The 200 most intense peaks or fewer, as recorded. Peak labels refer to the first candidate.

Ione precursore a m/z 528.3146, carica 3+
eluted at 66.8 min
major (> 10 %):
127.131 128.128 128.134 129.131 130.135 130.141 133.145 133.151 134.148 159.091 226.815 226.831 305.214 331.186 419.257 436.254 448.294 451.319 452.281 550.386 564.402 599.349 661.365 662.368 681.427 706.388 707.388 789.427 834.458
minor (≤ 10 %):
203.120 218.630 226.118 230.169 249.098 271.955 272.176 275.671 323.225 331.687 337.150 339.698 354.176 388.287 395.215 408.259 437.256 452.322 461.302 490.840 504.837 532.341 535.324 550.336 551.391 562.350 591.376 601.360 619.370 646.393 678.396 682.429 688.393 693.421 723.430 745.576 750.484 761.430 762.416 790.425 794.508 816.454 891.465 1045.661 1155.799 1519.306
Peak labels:
- 451.319: y1 +K[+304.2071]
- 550.386: y2 +V
- 681.427: y3 +M
- 794.508: y4 +I
- 436.254: b1 +[+304.2071]-M
- 661.365: b3 +PQ
- 789.427: b4 +Q
- 408.259: a1
- 761.430: a4
- 226.118: PQ internal
- 354.176: PQQ internal
- 305.214: whole tag
- 127.131: reporter
- 128.128: reporter
- 128.134: reporter
- 129.131: reporter
- 130.135: reporter
- 130.141: reporter
- 133.145: reporter
- 133.151: reporter
- 134.148: reporter
- 437.256: b1 isotope
- 452.322: y1 isotope
- 551.391: y2 isotope
- 662.368: b3 isotope
- 682.429: y3 isotope
- 790.425: b4 isotope
Rank 1: [+304.2071]-MPQQIMVK[+304.2071] [0.99]
Mods: a TMTpro tag on the N-terminus and a TMTpro tag on K8
Molecular formula: C58[13C]14H125N13[15N]4O17S2
Precursor mass error: -0.8 ppm
Bond coverage: 6 of 7
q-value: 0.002
Organism: Bdellovibrio bacteriovorus
Observed mass: 1581.922 Da
Residues whose order the peaks leave open: P2-Q3

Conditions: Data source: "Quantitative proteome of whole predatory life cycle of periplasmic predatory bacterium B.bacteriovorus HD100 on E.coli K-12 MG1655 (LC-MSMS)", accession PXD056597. Sample source (organism): Bdellovibrio bacteriovorus HD100. Conditions of this sample: strain: HD100 and K-12 MG1655; material: cell pellet; genotype: wild type; medium: Ca/HEPES buffer. Peptides were generated by digestion with trypsin. Mass spectrometer: Orbitrap Fusion Lumos.